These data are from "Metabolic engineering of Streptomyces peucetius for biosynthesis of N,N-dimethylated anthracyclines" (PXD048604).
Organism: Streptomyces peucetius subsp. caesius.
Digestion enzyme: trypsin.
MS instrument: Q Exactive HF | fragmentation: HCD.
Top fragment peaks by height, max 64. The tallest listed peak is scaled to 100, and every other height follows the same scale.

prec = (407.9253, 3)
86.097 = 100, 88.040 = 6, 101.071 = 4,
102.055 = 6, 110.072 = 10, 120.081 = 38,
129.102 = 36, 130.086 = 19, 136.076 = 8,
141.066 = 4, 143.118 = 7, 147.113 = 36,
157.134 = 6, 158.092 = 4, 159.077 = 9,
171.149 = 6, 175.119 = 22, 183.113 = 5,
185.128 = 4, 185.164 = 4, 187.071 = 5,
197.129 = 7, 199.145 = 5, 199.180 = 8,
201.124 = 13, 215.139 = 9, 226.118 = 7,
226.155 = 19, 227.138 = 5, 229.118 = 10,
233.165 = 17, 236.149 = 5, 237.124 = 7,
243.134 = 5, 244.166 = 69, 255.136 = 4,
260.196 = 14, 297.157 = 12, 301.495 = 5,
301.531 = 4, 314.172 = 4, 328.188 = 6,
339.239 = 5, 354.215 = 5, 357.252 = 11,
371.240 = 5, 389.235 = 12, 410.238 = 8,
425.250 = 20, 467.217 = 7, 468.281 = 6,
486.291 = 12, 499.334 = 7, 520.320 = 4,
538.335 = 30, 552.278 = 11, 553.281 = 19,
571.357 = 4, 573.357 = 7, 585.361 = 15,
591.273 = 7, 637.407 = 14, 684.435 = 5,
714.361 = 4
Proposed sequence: KPQALVVELPK
Estimated confidence: 99%
Next best: -
Mods: none; Formula: C57H100N14O15; Explained intensity: 65%; Cleavages seen: 9 of 10; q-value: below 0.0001; Protein match: Immune inhibitor A (OGH68_13245, A0ABY6I6I0); Protein positions: 451-461; Neutral mass: 1220.754 Da; Residues the ladder does not order: K1-P2
Interpreted peaks: y1 = 147.113, y2 = 244.166, y3 = 357.252, y4 = 486.291, y5 = 585.361, y6 = 684.435, b2 = 226.155, b3 = 354.215, b4 = 425.250, b5 = 538.335, b6 = 637.407, y1-18 = 129.102, y1-17 = 130.086, y2-17 = 227.138, y3-18 = 339.239, y4-18 = 468.281, b5-18 = 520.320, AL-28 internal = 157.134, VV-28 internal = 171.149, AL internal = 185.128, VV internal = 199.145, VE-28 internal = 201.124, EL-28 internal = 215.139, PQ internal = 226.118, VE internal = 229.118, EL internal = 243.134, PQA internal = 297.157, VVE internal = 328.188, PQAL internal = 410.238, L/I immonium = 86.097, Q immonium = 101.071, E immonium = 102.055